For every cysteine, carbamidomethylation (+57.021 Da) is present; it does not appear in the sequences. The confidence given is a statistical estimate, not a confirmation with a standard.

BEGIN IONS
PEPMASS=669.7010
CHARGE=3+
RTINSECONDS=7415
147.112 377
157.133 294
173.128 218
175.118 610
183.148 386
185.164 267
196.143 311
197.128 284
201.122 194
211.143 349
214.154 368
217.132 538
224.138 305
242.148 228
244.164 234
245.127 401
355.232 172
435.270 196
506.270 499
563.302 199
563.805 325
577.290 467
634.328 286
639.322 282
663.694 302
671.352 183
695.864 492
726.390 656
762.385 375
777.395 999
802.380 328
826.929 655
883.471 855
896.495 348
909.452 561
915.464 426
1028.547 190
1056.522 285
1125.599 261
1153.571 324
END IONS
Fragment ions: y1 (175.118), a2 (214.154), b2-H2O (224.138), b2 (242.148), b3 (355.232), y11(2+) (639.322), p-H2O(3+) (663.694), y12(2+) (695.864), y13(2+) (777.395), y14(2+) (826.929), y15(2+) (883.471)
Leading candidate: QLLVYLTSNTDRDLLSR
Est. probability: 0.90
Modifications: none | Precursor error: +0.8 ppm | Cleavages seen: 6 of 16 | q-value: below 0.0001 | Taxon: Sparus aurata | Precursor neutral mass: 2006.081 Da | Residues whose order the peaks leave open: Q1-L2, T7-S16
Further peaks fit a co-eluting peptide: ALPFFQQPSFR [z=2] - y4 (506.270), y5 (634.328), y6 (762.385), y7 (909.452), y8 (1056.522), y9 (1153.571)

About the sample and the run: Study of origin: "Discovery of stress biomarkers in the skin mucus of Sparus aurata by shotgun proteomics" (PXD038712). Species: Sparus aurata. Conditions of this sample: material: skin mucus; treatment: hypoxia. The proteins were cleaved with trypsin. Spectra were acquired on Q Exactive.